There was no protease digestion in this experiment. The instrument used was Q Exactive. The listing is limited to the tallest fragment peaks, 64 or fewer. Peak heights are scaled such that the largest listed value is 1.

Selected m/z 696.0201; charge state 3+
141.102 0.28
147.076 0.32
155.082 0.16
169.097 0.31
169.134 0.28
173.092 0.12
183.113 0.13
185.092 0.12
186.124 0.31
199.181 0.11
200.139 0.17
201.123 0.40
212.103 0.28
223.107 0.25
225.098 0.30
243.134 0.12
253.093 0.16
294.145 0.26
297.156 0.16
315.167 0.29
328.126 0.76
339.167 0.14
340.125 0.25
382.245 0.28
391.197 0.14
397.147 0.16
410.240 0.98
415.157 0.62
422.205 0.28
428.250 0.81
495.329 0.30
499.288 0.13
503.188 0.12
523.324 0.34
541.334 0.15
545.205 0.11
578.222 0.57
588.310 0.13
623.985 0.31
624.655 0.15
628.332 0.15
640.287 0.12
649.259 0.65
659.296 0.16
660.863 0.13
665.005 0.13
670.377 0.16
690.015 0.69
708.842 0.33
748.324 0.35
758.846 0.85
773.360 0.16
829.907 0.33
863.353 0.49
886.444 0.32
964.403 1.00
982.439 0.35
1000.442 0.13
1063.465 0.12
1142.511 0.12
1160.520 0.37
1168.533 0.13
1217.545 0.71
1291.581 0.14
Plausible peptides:
1. EGKLLEAKGPVTDVAYSHDG, probability 99%
Formula: C91H144N24O32 | Theoretical neutral mass: 2085.0378 Da | Error: +0.3 ppm | Matched intensity: 68% | Cleavages seen: 14 of 19 | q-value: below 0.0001 | Protein: WD repeat-containing protein 1 (Wdr1, O88342) | Protein's organism: Mus musculus | Measured neutral mass: 2085.038 Da
Fragment ions: 155.082 -> internal GP, 183.113 -> internal VT-H2O, 186.124 -> internal GK, 200.139 -> internal AK, 201.123 -> internal VT, 225.098 -> internal SH, 243.134 -> internal LE, 253.093 -> internal HD, 297.156 -> b3-H2O, 315.167 -> b3, 328.126 -> y3, 340.125 -> internal SHD, 382.245 -> internal KGPV, 397.147 -> y4-H2O, 410.240 -> b4-H2O, 415.157 -> y4, 428.250 -> b4, 503.188 -> internal YSHD, 523.324 -> b5-H2O, 541.334 -> b5, 578.222 -> y5, 649.259 -> y6, 660.863 -> b13-H2O++, 670.377 -> b6, 690.015 -> parent-H2O+++, 708.842 -> y14++, 748.324 -> y7, 773.360 -> y15++, 829.907 -> y16++, 863.353 -> y8, 886.444 -> y17++, 964.403 -> y9, 1063.465 -> y10, 1142.511 -> y11-H2O, 1160.520 -> y11, 1217.545 -> y12